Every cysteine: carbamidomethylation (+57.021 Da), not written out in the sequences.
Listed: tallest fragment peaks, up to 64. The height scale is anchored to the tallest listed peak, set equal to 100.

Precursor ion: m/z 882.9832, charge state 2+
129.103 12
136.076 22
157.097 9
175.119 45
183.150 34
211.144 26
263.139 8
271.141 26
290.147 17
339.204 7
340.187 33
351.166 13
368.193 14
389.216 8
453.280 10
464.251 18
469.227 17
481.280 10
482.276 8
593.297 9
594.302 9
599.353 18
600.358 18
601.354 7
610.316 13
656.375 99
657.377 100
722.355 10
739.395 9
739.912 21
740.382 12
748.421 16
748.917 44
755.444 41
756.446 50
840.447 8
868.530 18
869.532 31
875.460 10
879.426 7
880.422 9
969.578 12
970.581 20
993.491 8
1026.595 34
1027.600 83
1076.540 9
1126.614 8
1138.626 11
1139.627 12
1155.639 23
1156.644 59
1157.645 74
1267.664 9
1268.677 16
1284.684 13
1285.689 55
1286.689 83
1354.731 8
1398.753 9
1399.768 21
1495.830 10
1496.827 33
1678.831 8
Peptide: VGNPLEEGTLVGPLVDR - 99%
Elemental formula: C77H129N21O26; Monoisotopic mass: 1763.9418 Da; Precursor error: +5.7 ppm; Bond coverage: 14 of 16; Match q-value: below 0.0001; Neutral mass: 1763.952 Da
Matched peaks:
129.103 12 a2
136.076 22 ?
157.097 9 b2
175.119 45 y1
183.150 34 ?
211.144 26 ?
263.139 8 ?
271.141 26 b3
290.147 17 y2
339.204 7 ?
340.187 33 internal-PLE
351.166 13 b4-NH3
368.193 14 b4
389.216 8 y3
453.280 10 a5
464.251 18 b5-NH3
469.227 17 internal-PLEE
481.280 10 b5
482.276 8 ?
593.297 9 b6-NH3
594.302 9 ?
599.353 18 y5
600.358 18 ?
601.354 7 ?
610.316 13 b6
656.375 99 y6
657.377 100 ?
722.355 10 ?
739.395 9 y14-NH3(2+)
739.912 21 ?
740.382 12 ?
748.421 16 ?
748.917 44 ?
755.444 41 y7
756.446 50 ?
840.447 8 ?
868.530 18 y8
869.532 31 ?
875.460 10 ?
879.426 7 b9-H2O
880.422 9 ?
969.578 12 y9
970.581 20 ?
993.491 8 b10-NH3
1026.595 34 y10
1027.600 83 ?
1076.540 9 ?
1126.614 8 ?
1138.626 11 ?
1139.627 12 ?
1155.639 23 y11
1156.644 59 ?
1157.645 74 ?
1267.664 9 y12-NH3
1268.677 16 ?
1284.684 13 y12
1285.689 55 ?
1286.689 83 ?
1354.731 8 ?
1398.753 9 ?
1399.768 21 ?
1495.830 10 ?
1496.827 33 ?
1678.831 8 ?

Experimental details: Sample source (organism): Burkholderia sp. H5.7(2011). Recorded for this sample: strain: SRS-46; genome: SAMN08567954; material: cells; treatment: untreated (no uranium); dose: 0 µM uranium; time: 1 day; medium: 4 M medium with 0.04% yeast extract. Peptides were produced with trypsin as the protease. Note that the instrument was Q Exactive.